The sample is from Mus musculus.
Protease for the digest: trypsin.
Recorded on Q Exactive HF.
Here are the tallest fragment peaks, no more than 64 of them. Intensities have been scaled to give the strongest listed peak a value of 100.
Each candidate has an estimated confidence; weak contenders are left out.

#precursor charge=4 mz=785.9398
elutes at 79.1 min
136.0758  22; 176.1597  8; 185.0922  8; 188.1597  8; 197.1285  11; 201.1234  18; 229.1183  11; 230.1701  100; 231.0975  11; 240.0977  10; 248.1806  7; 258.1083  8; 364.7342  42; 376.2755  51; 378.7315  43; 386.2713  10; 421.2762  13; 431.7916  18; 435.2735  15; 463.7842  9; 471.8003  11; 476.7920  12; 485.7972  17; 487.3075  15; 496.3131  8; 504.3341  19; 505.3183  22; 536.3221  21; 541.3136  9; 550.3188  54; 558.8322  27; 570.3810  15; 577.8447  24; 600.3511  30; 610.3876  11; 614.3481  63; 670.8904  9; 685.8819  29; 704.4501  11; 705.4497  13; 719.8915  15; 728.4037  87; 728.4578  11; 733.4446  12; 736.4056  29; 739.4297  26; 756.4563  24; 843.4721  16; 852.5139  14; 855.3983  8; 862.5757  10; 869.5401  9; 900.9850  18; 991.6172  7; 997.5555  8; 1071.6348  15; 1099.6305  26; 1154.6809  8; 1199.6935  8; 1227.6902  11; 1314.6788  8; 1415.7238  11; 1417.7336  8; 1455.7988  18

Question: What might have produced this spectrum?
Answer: [+229.1629]-RIQEITEQLDITTSEYEK[+229.1629]EK[+229.1629] (secure, 99%)

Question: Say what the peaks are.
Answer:
376.2755	y1
505.3183	y2
862.5757	y3
431.7916	y3++
991.6172	y4
496.3131	y4++
1154.6809	y5
577.8447	y5++
685.8819	y7++
736.4056	y8++
843.4721	y10++
900.9850	y11++
386.2713	b1
756.4563	b4
378.7315	b4++
869.5401	b5
435.2735	b5++
485.7972	b6++
1099.6305	b7
550.3188	b7++
1227.6902	b8
614.3481	b8++
670.8904	b9++
1455.7988	b10
728.4037	b10++
487.3075	y2-H2O
610.3876	b3-NH3
739.4297	b4-NH3
852.5139	b5-NH3
476.7920	b6-H2O++
541.3136	b7-H2O++
719.8915	b10-NH3++
728.4578	a4
1071.6348	a7
1199.6935	a8
201.1234	internal LD-CO
229.1183	internal LD
231.0975	internal TE
240.0977	internal QE-H2O
258.1083	internal QE
136.0758	immonium Y
230.1701	whole tag

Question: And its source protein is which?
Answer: 60 kDa heat shock protein, mitochondrial (Hspd1, P63038), residues 370 to 389.

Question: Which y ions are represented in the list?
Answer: y1, y2, y3, y4, y5, y7, y8, y10 and y11.

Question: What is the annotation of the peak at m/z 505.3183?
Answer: At m/z 505.3183: y2, corresponding to the last 2 residues (EK), charge 1+.